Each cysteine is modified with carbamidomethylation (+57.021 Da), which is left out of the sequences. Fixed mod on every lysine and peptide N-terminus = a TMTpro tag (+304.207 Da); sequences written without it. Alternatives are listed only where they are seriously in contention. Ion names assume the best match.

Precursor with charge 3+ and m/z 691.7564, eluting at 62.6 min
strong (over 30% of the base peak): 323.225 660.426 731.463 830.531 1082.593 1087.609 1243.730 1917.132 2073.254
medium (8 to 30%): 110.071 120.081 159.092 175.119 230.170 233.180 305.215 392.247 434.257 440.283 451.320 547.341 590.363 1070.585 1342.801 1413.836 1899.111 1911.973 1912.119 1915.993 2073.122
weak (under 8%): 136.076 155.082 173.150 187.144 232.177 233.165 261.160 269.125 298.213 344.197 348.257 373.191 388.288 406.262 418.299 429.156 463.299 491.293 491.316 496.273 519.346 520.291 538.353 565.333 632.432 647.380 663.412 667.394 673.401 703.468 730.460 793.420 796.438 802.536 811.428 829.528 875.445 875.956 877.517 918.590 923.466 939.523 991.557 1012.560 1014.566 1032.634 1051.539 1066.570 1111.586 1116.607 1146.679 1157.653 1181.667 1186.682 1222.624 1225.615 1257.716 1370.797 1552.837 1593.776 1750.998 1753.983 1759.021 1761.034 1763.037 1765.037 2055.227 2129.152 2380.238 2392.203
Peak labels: nothing assigned
Ranking: no peptide assigned
Measured neutral mass: 2072.247 Da

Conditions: The sample is from Rattus norvegicus. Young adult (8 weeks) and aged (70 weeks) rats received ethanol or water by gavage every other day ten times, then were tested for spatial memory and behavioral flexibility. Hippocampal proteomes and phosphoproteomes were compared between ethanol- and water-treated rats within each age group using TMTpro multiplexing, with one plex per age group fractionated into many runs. Sample details: material: hippocampus; time: young adult (8 weeks old at start); tmt mix: ethanol gavage and water gavage rats; fraction: 20. Digested with trypsin. The instrument in this experiment was Q Exactive HF.